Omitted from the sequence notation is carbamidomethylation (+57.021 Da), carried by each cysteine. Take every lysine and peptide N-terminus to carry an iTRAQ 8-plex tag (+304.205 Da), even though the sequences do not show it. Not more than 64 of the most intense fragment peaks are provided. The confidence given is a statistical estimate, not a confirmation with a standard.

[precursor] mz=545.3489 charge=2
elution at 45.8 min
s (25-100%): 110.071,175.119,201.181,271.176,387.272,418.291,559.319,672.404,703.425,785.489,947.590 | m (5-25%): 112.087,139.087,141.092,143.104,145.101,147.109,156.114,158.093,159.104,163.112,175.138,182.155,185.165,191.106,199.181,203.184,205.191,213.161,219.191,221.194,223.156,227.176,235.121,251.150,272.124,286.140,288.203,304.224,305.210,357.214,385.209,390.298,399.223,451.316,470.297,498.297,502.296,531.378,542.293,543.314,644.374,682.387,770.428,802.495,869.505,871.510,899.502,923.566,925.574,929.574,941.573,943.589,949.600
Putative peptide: LIGDVIR (moderate) or LLGDVLR (very low)
These differ only by I and L, which have the same mass.
Fragment annotation for the leading candidate: immonium R-NH3 (112.09); y1-NH3 (158.09); y1 (175.12); int. VI-CO (185.17); int. VI (213.16); y2-NH3 (271.18); int. GDV (272.12); int. IGD (286.14); y2 (288.20); cleaved tag (305.21); int. IGDV (385.21); y3 (387.27); a1 (390.30); b1 (418.29); y4 (502.30); b2 (531.38); y5-NH3 (542.29); y5 (559.32); y6 (672.40); b4 (703.43); b5 (802.50)

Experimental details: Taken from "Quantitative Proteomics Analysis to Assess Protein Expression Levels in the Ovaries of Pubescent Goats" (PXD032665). Derived from Capra hircus. The sample: strain: Anhui white goat; material: ovary; itraq mix: prepubertal and pubertal ovaries. The digesting enzyme was trypsin. Analysis was carried out on Q Exactive HF.